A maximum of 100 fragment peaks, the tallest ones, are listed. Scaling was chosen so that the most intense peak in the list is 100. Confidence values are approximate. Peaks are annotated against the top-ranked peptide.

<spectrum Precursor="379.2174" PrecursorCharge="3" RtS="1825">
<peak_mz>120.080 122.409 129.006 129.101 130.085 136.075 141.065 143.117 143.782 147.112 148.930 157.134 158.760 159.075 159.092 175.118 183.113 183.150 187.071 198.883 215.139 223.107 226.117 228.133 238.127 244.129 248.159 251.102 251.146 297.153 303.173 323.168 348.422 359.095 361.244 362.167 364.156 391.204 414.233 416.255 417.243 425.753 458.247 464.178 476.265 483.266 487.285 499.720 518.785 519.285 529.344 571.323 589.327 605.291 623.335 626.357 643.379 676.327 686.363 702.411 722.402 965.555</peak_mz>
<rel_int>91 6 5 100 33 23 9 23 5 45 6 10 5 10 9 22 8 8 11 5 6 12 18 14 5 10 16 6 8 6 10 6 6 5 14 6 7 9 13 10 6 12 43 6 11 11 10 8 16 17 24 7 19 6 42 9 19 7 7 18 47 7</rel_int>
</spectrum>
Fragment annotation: imm. F 120.080, y1-H2O 129.101, y1-NH3 130.085, a2 143.117, y1 147.112, y2 248.159, y3 361.244, int. VFD 362.167, b4 414.233, y7-NH3^2+ 417.243, y7^2+ 425.753, y4 476.265, y8^2+ 483.266, y9^2+ 518.785, y9^2+ isotope 519.285, y5 623.335, y6 722.402
Candidate: VADKVFDLTK - very high, 99%
Molecular formula: C52H86N12O16; Monoisotopic mass: 1134.6285 Da; Share of listed intensity explained: 52%; Backbone bonds with an ion: 9 of 9; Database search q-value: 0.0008; Source protein: Arginine-hydroxylase NDUFAF5, mitochondrial (CELE_K09E4.3, Q9NAP7); Protein positions: 35-44; Taxon: Caenorhabditis elegans; Stretches of unproven order: none

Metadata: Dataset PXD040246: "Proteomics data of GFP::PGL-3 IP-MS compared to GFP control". Biological source: Caenorhabditis elegans. Recorded for this sample: material: embryos; treatment: heat stress (26 °C); extract: GFP-Trap immunoprecipitation. Protease: trypsin. Spectra from Orbitrap Exploris 480, fragmentation method HCD.